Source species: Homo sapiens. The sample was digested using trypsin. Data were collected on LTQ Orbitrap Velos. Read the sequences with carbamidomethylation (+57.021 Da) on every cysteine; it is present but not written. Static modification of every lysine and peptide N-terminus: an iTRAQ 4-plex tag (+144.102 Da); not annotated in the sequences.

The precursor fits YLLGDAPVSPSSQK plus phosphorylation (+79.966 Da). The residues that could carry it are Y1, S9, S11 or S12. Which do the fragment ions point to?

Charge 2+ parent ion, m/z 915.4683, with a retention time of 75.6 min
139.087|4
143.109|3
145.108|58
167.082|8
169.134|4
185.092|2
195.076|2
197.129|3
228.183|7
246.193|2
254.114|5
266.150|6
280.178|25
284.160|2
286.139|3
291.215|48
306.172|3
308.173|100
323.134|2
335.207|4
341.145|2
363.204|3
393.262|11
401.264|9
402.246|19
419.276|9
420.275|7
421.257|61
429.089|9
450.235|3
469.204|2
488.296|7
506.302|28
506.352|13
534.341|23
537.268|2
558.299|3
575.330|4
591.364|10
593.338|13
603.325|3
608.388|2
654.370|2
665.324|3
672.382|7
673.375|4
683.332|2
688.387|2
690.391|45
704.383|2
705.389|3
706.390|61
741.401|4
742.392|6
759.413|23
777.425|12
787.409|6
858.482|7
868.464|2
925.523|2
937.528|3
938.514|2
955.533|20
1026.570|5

The fragment evidence, y4 at 593.338 and y5 at 690.391, agrees with S9 but not with S11. S9, not S12, is consistent with y3 at 506.302, y4 at 593.338 and y5 at 690.391. Evidence: b1 at 308.173, b2 at 421.257 and b5 at 706.390. Fits S9. Does not fit Y1. YLLGDAPVS(+79.97)PSSQK, with S9 as the site.

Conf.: very high, 99%
Ion assignments:
308.173,b1
421.257,b2
706.390,b5
145.108,whole tag
291.215,y1
690.391,y5
506.302,y3
280.178,a1
759.413,b6-H2O
534.341,b3
955.533,b8-H2O
402.246,y2-NH3
593.338,y4
777.425,b6
393.262,a2
591.364,b4
419.276,y2
401.264,y2-H2O
167.082,int. PS-H2O
672.382,y5-H2O
858.482,y7-H3PO4
488.296,y3-H2O
1026.570,y9-H3PO4
169.134,int. PV-CO
575.330,y4-H2O
286.139,int. LGD
197.129,int. PV
185.092,int. PS
341.145,int. GDAP